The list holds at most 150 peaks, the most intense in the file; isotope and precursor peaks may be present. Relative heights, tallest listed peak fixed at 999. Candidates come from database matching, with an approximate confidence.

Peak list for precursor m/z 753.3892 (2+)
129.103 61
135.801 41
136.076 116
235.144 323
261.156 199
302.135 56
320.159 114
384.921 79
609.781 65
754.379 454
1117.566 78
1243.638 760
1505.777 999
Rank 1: VYGATGDRSPLQNK
Estimated probability: 90%
Other candidates: n/a
Mods: none
Formula: C64H104N20O22
Precursor mass error: +0.3 ppm
Matched intensity: 79%
Backbone bonds with an ion: 4 of 13
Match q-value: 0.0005
Precursor neutral mass: 1504.764 Da
Fragment assignments: 261.156: y2, 1243.638: y12, 320.159: b3, 1117.566: b11, 129.103: y1-H2O, 235.144: a2, 1505.777: parent, 136.076: imm. Y

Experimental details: Species listed for the study: Spodoptera frugiperda and Trichoplusia ni. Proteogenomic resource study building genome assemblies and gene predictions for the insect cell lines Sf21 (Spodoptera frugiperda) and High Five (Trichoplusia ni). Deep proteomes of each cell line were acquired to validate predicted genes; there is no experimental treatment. Conditions of this sample: strain: High Five; material: cells; extract: tryptic peptides, high pH reversed-phase prefractionated; method: MaxQuant Andromeda peak list, HCD FTMS. Peptides were produced with trypsin as the protease. Charge deconvolution was applied to those fragments whose charge was readable.